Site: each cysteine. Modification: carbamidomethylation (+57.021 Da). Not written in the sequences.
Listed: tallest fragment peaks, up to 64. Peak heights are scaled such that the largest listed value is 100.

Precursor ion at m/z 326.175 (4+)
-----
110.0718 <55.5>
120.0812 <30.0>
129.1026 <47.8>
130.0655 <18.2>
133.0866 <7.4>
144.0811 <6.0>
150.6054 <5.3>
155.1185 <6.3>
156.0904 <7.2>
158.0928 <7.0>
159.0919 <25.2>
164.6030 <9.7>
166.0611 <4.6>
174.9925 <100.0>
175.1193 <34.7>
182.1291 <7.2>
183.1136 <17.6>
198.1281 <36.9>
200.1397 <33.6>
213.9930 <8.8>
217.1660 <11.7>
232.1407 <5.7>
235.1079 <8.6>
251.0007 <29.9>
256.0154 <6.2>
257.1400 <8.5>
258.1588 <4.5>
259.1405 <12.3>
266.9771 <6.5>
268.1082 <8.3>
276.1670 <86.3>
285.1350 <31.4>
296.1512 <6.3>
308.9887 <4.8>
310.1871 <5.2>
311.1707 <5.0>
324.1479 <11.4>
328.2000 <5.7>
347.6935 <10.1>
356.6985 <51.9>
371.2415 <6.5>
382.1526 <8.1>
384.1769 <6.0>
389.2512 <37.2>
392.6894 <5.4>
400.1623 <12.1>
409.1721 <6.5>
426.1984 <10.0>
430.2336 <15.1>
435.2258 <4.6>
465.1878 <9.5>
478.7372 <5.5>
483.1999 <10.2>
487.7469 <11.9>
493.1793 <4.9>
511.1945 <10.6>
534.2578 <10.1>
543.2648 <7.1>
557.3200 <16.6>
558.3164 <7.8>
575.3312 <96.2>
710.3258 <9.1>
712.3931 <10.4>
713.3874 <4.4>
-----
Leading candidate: KAQDFHWLTR
How sure: confident, 99%
Molecular formula: C60H88N18O15 | Calculated monoisotopic mass: 1300.6677 Da | Intensity explained: 63% | Bonds covered: 8 of 9 | Protein's organism: Homo sapiens | Precursor neutral mass: 1300.671 Da | Residues whose order the peaks leave open: K1-A2
Explained peaks: 110.0718 [imm(H)], 120.0812 [imm(F)], 156.0904 [b(3)-NH3²⁺], 158.0928 [y(1)-NH3], 159.0919 [imm(W)], 164.6030 [b(3)²⁺], 175.1193 [y(1)], 182.1291 [b(2)-H2O], 183.1136 [b(2)-NH3], 200.1397 [b(2)], 257.1400 [internal FH-CO], 258.1588 [y(2)-H2O], 259.1405 [y(2)-NH3], 276.1670 [y(2)], 285.1350 [internal FH], 296.1512 [internal HW-CO], 310.1871 [b(3)-H2O], 311.1707 [b(3)-NH3], 324.1479 [internal HW], 328.2000 [b(3)], 347.6935 [y(5)-H2O²⁺], 356.6985 [y(5)²⁺], 371.2415 [y(3)-H2O], 389.2512 [y(3)], 400.1623 [internal DFH], 426.1984 [b(4)-NH3], 430.2336 [y(6)²⁺], 478.7372 [y(7)-H2O²⁺], 487.7469 [y(7)²⁺], 543.2648 [y(8)-NH3²⁺], 557.3200 [y(4)-H2O], 575.3312 [y(4)], 710.3258 [b(6)-NH3], 712.3931 [y(5)]

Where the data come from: Sample organism: Homo sapiens. The protease here was trypsin. Method used for fragmentation: HCD.